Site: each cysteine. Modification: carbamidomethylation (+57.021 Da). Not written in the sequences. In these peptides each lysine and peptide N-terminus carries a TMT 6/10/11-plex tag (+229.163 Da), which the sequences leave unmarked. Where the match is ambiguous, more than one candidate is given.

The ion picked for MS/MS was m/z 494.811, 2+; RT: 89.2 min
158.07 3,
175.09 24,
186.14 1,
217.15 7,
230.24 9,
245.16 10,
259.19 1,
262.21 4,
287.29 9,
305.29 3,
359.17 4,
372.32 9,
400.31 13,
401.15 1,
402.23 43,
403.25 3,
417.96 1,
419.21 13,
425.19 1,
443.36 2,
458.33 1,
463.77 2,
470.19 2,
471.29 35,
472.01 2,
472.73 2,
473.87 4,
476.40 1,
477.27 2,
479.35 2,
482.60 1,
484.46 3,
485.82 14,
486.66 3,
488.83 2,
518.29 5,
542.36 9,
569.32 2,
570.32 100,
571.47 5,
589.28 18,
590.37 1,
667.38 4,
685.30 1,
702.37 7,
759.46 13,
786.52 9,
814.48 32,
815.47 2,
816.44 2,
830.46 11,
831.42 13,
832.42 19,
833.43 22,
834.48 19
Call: GIAVPFR
Confidence in the match: confident
Next best: none
Modified residues: only the fixed ones
Chemical formula: C44[13C]4H78N11[15N]O10
Theoretical neutral mass: 987.6068 Da
Explained intensity: 68%
Cleavages seen: 6 of 6
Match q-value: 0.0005
Peak assignments: 175.09 y1 +R | 419.21 y3 +PF | 518.29 y4 +V | 589.28 y5 +A | 702.37 y6 +I | 287.29 b1 +G | 400.31 b2 +I | 471.29 b3 +A | 570.32 b4 +V | 667.38 b5 +P | 814.48 b6 +F | 158.07 y1-NH3 | 402.23 y3-NH3 | 372.32 a2 | 443.36 a3 | 542.36 a4 | 786.52 a6 | 485.82 parent-H2O++ | 403.25 y3-NH3 isotope | 571.47 b4 isotope | 590.37 y5 isotope | 815.47 b6 isotope

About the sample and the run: Sample origin: Paratrimastix pyriformis. Conditions of this sample: material: cells; tmt channels: differential centrifugation subcellular fractions (LOPIT). Protein digestion was performed with trypsin. These are CID spectra acquired on Orbitrap Fusion. MS2 resolution: low (0.5 m/z tolerance).